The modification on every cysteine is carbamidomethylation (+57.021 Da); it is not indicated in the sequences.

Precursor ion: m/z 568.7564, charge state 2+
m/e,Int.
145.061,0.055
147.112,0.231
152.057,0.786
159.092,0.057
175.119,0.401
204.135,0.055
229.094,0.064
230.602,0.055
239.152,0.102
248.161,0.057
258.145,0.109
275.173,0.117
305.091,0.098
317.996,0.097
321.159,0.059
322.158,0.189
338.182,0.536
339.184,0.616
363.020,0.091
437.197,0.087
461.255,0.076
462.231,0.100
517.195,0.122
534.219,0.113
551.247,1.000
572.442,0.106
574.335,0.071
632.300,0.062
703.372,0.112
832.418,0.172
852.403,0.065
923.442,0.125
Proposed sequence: SGCEELWQK [99%]
Modifications: only the fixed ones; Matched intensity: 18%; Backbone bonds with an ion: 7 of 8; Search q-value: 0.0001; Organism: Caenorhabditis elegans
Ions assigned: 145.061 [b2] | 147.112 [y1] | 159.092 [imm W] | 258.145 [y2-NH3] | 275.173 [y2] | 305.091 [b3] | 461.255 [y3] | 574.335 [y4] | 703.372 [y5] | 832.418 [y6]

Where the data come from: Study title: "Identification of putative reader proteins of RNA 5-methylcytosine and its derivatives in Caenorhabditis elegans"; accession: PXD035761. The sample analysed here came from Caenorhabditis elegans. The sample: material: whole worm lysate, RNA bait pulldown; time: gravid adult; medium: NGM plates with E. coli HB101. Proteins were subjected to digestion with trypsin. The data come from Q Exactive. Note that fragments of known charge are reported as if singly charged.